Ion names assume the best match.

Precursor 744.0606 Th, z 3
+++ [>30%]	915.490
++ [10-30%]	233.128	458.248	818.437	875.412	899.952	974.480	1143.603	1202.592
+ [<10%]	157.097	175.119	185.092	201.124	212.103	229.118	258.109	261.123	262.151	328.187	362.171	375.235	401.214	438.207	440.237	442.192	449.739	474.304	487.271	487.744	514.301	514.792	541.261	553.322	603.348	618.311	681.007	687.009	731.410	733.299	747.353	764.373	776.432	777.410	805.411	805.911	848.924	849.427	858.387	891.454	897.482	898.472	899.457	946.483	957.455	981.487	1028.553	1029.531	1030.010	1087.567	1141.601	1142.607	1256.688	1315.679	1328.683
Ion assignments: y1 = 175.119 | y2 = 262.151 | y3 = 375.235 | y4 = 474.304 | y5 = 603.348 | y6 = 731.410 | y7 = 818.437 | y8 = 915.490 | y8²⁺ = 458.248 | y9²⁺ = 514.792 | y10 = 1143.603 | y11 = 1256.688 | b4 = 487.271 | b5 = 618.311 | b6 = 747.353 | b7 = 875.412 | b7²⁺ = 438.207 | b8 = 974.480 | b8²⁺ = 487.744 | b9 = 1087.567 | b10 = 1202.592 | b11 = 1315.679 | y8-H2O = 897.482 | y8-NH3 = 898.472 | y8-NH3²⁺ = 449.739 | b7-NH3 = 858.387 | b8-NH3 = 957.455 | b14-H2O²⁺ = 805.411 | a8 = 946.483 | internal PS-CO = 157.097 | internal PS = 185.092 | internal IS = 201.124 | internal LD = 229.118 | internal EQ = 258.109 | internal VLD = 328.187 | internal PSQE = 442.192 | internal PSQEV = 541.261
Candidate: KINMMEQVLDIPSQEVISR
How sure: 99%
Mods: none; Calculated mass: 2229.1497 Da; Precursor error: +4.6 ppm; Matched intensity: 71%; Cleavages seen: 15 of 18; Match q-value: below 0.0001; Protein's organism: Photorhabdus laumondii; Observed mass: 2229.160 Da

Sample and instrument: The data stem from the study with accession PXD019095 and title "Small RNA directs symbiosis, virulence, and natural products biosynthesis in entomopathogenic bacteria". The specimen is from Photorhabdus laumondii. enzyme=trypsin. The measurements were made on Q Exactive.